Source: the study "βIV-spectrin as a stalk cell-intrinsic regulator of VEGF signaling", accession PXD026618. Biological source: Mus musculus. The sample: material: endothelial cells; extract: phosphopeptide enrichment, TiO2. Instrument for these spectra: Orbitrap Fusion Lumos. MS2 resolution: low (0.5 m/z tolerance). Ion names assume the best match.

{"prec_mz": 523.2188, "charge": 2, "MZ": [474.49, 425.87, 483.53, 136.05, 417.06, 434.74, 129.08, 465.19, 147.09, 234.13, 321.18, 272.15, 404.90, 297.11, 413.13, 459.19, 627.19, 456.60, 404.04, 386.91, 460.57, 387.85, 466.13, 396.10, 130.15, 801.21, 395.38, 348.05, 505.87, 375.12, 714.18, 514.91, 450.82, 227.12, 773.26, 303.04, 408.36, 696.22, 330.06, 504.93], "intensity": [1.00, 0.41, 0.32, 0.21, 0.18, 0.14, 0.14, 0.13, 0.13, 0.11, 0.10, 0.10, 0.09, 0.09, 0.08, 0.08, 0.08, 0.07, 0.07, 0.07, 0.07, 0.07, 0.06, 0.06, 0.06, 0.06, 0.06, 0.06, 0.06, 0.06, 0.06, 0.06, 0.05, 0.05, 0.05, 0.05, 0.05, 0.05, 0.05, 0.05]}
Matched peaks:
147.09,y1 +K
234.13,y2 +S
321.18,y3 +S
417.06,y8 2+
297.11,b3-H3PO4
627.19,b7-H3PO4
714.18,b8-H3PO4
801.21,b9-H3PO4
129.08,a1 or y1-H2O
474.49,parent-H3PO4 2+
Proposed peptide: RGT(+79.97)GGSESSK 0.65 / RGTGGS(+79.97)ESSK 0.30
Source protein: SUN domain-containing protein 2 (Sun2, Q8BJS4); Residues: 115-124; Measured neutral mass: 1044.423 Da